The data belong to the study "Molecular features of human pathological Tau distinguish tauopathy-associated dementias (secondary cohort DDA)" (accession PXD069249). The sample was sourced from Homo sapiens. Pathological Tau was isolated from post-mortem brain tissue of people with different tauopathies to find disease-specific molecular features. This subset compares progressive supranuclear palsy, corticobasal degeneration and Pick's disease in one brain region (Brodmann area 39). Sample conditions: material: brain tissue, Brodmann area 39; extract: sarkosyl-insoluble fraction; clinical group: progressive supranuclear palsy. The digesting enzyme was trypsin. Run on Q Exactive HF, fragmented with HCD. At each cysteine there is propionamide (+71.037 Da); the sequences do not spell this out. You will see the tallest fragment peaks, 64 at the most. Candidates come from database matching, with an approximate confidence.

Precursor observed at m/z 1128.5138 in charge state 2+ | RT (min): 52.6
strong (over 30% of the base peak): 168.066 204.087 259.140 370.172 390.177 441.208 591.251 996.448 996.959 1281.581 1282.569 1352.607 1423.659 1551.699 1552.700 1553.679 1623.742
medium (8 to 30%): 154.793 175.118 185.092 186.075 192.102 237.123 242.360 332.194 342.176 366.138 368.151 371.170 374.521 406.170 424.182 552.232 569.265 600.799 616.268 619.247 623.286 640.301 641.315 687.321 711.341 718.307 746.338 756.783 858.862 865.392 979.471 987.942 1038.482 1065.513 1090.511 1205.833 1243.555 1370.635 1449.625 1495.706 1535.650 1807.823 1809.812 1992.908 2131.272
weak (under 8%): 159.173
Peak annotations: {"390.177": "y3 +HAY", "619.247": "y5 +S(+27.99)N", "718.307": "y6 +V", "865.392": "y7 +F", "1065.513": "y9 +SL", "1281.581": "y11 +SE", "1352.607": "y12 +A", "1423.659": "y13 +A", "1551.699": "y15 +GA", "1807.823": "y18 +GQA", "996.448": "y20++ +PS", "987.942": "y20-NH3++", "1038.482": "y21-NH3++", "616.268": "b6-H2O", "687.321": "b7-H2O", "237.123": "a2", "370.172": "int. PSGQ", "441.208": "int. PSGQA", "996.959": "y20++ iso1", "1552.700": "y15 iso1"}
Possible peptides: {"YTPSGQAGAAASESLFVS(+27.99)NHAY": "80%"}
Precursor neutral mass: 2255.013 Da